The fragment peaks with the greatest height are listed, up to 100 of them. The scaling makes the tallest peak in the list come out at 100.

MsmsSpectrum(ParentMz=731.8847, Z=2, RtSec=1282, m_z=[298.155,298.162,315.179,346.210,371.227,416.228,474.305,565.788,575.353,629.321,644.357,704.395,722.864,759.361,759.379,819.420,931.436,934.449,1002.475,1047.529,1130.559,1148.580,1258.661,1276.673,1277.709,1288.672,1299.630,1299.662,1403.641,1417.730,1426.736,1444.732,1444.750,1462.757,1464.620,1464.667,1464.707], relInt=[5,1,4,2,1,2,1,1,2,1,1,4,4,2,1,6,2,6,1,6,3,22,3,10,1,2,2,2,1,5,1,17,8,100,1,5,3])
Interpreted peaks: precursor (1462.757), y10 (1148.580), y11 (1276.673), y8 (934.449), y9 (1047.529), y7 (819.420), b2-NH3 (298.155), precursor-H2O++ (722.864), b2 (315.179), y6 (704.395), y10-H2O (1130.559), y11-H2O (1258.661), b6 (759.361), y5 (575.353), b3 (416.228), b11-NH3 (1299.630), y3 (346.210), y4 (474.305), y10-H2O++ (565.788)
Peptide call: WKTIDDETKQAK (99%)
Modifications: none; Calculated mass: 1461.7464 Da; Cleavages seen: 9 of 11; Protein: DUF2147 domain-containing protein (D1631_06540, A0A3M7L9J9); Neutral mass: 1461.755 Da

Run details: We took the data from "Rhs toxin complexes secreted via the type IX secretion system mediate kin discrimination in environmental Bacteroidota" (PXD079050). Source species: Chryseobacterium nematophagum. The proteins had been digested by trypsin. Note that the instrument was timsTOF HT.